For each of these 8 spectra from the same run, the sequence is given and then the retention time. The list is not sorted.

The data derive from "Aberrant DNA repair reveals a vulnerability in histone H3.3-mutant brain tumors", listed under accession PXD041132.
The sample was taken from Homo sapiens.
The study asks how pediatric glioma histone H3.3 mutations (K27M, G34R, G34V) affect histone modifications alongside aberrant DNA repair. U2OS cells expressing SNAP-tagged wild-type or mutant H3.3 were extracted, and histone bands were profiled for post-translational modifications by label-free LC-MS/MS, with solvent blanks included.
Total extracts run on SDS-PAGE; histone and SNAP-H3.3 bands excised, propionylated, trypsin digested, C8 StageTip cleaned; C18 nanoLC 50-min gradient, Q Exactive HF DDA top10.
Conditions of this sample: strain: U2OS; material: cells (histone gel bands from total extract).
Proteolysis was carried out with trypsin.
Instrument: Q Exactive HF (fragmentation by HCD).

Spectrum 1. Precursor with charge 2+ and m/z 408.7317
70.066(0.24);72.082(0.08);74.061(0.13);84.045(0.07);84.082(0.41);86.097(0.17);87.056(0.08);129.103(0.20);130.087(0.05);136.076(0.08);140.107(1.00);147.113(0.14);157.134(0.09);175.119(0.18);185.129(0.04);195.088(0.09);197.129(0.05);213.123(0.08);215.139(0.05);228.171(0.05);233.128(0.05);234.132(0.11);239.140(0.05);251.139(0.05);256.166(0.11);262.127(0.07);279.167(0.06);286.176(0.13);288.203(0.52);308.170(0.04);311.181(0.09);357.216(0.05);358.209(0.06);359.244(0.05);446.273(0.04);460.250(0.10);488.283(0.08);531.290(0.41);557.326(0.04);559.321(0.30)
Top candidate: TK[Propionyl]AGDLR
Conf.: fairly confident
Could also be: nothing close
Interpreted peaks: 175.119 = y1; 288.203 = y2; 460.250 = y4; 531.290 = y5; 358.209 = y6^2+; 286.176 = b2; 357.216 = b3; 74.061 = a1; 86.097 = immonium L/I
Retention time: 32.9 min

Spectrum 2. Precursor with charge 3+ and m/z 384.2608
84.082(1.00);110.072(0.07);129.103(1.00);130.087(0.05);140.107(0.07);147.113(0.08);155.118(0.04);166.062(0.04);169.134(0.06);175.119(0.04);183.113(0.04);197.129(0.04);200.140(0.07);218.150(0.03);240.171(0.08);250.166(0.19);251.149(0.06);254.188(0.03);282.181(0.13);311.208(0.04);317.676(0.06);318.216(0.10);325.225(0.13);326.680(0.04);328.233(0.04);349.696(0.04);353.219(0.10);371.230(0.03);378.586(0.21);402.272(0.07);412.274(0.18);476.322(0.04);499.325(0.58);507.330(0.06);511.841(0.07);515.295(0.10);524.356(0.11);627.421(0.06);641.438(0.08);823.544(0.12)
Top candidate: KAKPVKPK[Propionyl]AK
Conf.: fairly confident
Could also be: nothing close
Interpreted peaks: 147.113 = y1; 218.150 = y2; 402.272 = y3; 499.325 = y4; 250.166 = y4^2+; 627.421 = y5; 823.544 = y7; 412.274 = y7^2+; 476.322 = y8^2+; 511.841 = y9^2+; 200.140 = b2; 328.233 = b3; 524.356 = b5; 129.103 = y1-H2O; 130.087 = y1-NH3; 183.113 = b2-NH3; 311.208 = b3-NH3; 507.330 = b5-NH3; 318.216 = b6-NH3^2+; 378.586 = precursor-NH3^3+; 325.225 = KPV internal; 353.219 = PK[Propionyl]A internal; 84.082 = immonium K-NH3
Retention time: 24.9 min

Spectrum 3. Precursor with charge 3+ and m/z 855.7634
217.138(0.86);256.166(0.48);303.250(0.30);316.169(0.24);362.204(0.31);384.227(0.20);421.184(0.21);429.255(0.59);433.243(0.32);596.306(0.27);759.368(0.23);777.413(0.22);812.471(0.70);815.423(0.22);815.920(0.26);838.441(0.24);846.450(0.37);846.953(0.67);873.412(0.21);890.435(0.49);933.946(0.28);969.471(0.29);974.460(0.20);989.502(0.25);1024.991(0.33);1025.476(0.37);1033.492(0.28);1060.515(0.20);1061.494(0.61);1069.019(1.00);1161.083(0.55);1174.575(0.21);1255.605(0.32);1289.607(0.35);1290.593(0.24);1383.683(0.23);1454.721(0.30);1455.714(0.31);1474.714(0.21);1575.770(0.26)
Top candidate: IMK[Propionyl]AQAYQTGKDISTNYYASQK
Conf.: fairly confident
Could also be: nothing close
Interpreted peaks: 362.204 = y3; 433.243 = y4; 596.306 = y5; 759.368 = y6; 873.412 = y7; 974.460 = y8; 1061.494 = y9; 1174.575 = y10; 1289.607 = y11; 1474.714 = y13; 1575.770 = y14; 933.946 = y16^2+; 969.471 = y17^2+; 1033.492 = y18^2+; 1069.019 = y19^2+; 1161.083 = y20^2+; 429.255 = b3; 1024.991 = y18-NH3^2+; 1060.515 = y19-NH3^2+; 217.138 = a2; 256.166 = K[Propionyl]A internal; 316.169 = MK[Propionyl] internal; 384.227 = K[Propionyl]AQ internal
Retention time: 49.6 min

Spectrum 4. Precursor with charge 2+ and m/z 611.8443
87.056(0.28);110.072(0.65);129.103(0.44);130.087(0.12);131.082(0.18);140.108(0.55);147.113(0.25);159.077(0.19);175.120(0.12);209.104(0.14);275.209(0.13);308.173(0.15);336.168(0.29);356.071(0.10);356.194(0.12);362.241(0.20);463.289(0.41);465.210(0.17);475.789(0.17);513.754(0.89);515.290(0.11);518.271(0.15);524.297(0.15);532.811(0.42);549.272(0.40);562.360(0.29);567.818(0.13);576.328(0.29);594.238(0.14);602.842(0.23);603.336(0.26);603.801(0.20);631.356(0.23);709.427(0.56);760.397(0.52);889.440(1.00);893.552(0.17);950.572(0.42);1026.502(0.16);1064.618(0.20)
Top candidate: ASNGK[Propionyl]FVTSKK
Conf.: fairly confident
Could also be: nothing close
Interpreted peaks: 147.113 = y1; 275.209 = y2; 362.241 = y3; 463.289 = y4; 562.360 = y5; 709.427 = y6; 893.552 = y7; 950.572 = y8; 475.789 = y8^2+; 1064.618 = y9; 532.811 = y9^2+; 576.328 = y10^2+; 159.077 = b2; 760.397 = b7; 129.103 = y1-H2O; 130.087 = y1-NH3; 524.297 = y9-NH3^2+; 567.818 = y10-NH3^2+; 131.082 = a2; 602.842 = precursor-H2O^2+; 603.336 = precursor-NH3^2+; 356.194 = NGK[Propionyl] internal; 87.056 = immonium N
Retention time: 33.2 min

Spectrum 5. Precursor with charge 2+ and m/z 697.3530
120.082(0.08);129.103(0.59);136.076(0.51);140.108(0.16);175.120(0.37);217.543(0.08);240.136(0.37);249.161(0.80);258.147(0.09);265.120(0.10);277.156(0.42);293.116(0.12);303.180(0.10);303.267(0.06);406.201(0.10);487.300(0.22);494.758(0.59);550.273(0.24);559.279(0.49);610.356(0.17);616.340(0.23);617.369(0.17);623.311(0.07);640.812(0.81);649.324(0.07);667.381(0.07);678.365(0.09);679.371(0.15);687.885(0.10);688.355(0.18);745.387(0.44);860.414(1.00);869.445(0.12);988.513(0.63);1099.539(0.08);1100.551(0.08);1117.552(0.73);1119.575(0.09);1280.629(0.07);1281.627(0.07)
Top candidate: IYEKDEEK[Propionyl]QR
Conf.: fairly confident
Could also be: nothing close
Interpreted peaks: 175.120 = y1; 303.180 = y2; 487.300 = y3; 616.340 = y4; 745.387 = y5; 860.414 = y6; 988.513 = y7; 494.758 = y7^2+; 1117.552 = y8; 559.279 = y8^2+; 640.812 = y9^2+; 277.156 = b2; 406.201 = b3; 649.324 = b5; 1099.539 = y8-H2O; 550.273 = y8-H2O^2+; 249.161 = a2; 688.355 = precursor-H2O^2+; 240.136 = EK-H2O internal; 258.147 = EK internal; 265.120 = YE-CO internal; 293.116 = YE internal; 136.076 = immonium Y; 1100.551 = y8-H2O isotope
Retention time: 30.3 min

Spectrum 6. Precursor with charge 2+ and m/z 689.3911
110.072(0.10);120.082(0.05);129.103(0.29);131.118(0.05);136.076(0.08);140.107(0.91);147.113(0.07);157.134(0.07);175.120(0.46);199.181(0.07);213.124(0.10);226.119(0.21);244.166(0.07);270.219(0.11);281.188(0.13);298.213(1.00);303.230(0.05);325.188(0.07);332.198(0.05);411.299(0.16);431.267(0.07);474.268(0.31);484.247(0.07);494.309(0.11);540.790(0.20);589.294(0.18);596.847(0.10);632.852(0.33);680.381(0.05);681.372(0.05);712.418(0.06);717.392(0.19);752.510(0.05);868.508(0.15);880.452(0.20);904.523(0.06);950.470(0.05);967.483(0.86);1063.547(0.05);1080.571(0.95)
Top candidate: LK[Propionyl]ISYKDALDR
Conf.: fairly confident
Could also be: nothing close
Interpreted peaks: 175.120 = y1; 474.268 = y4; 589.294 = y5; 717.392 = y6; 880.452 = y7; 967.483 = y8; 484.247 = y8^2+; 1080.571 = y9; 540.790 = y9^2+; 632.852 = y10^2+; 298.213 = b2; 411.299 = b3; 904.523 = b7; 950.470 = y8-NH3; 1063.547 = y9-NH3; 281.188 = b2-NH3; 270.219 = a2; 680.381 = precursor-H2O^2+; 136.076 = immonium Y
Retention time: 49.4 min

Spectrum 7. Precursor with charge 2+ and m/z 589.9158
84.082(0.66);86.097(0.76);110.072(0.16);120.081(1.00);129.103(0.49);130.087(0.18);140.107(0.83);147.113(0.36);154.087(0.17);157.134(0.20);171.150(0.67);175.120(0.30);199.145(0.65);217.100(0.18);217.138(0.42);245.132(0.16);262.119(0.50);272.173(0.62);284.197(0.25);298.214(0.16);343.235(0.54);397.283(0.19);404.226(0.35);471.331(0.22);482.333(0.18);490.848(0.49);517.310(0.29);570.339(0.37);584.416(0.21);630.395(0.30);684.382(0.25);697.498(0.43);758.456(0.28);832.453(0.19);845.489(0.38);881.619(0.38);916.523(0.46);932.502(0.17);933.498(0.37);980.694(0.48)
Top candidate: VVVK[Propionyl]ILKPVK
Conf.: fairly confident
Could also be: nothing close
Interpreted peaks: 147.113 = y1; 343.235 = y3; 471.331 = y4; 584.416 = y5; 697.498 = y6; 881.619 = y7; 980.694 = y8; 490.848 = y8^2+; 199.145 = b2; 298.214 = b3; 482.333 = b4; 129.103 = y1-H2O; 130.087 = y1-NH3; 284.197 = y5-NH3^2+; 171.150 = a2; 397.283 = VK[Propionyl]I internal; 84.082 = immonium K-NH3; 86.097 = immonium L/I
Retention time: 49.5 min

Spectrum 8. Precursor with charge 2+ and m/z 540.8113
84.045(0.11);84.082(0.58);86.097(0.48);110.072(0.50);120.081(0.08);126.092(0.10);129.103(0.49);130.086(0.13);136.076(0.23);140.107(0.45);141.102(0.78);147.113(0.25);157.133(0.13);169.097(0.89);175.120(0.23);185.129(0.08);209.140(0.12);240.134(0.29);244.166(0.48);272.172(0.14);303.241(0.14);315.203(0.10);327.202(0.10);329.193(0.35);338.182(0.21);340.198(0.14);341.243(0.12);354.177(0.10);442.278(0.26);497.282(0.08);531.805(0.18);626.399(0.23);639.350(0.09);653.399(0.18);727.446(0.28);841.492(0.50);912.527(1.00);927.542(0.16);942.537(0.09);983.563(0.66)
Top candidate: PAANTK[Propionyl]IGPR
Conf.: fairly confident
Could also be: nothing close
Interpreted peaks: 175.120 = y1; 272.172 = y2; 329.193 = y3; 442.278 = y4; 626.399 = y5; 727.446 = y6; 841.492 = y7; 912.527 = y8; 983.563 = y9; 169.097 = b2; 240.134 = b3; 354.177 = b4; 639.350 = b6; 141.102 = a2; 531.805 = precursor-H2O^2+; 86.097 = immonium L/I
Retention time: 36.4 min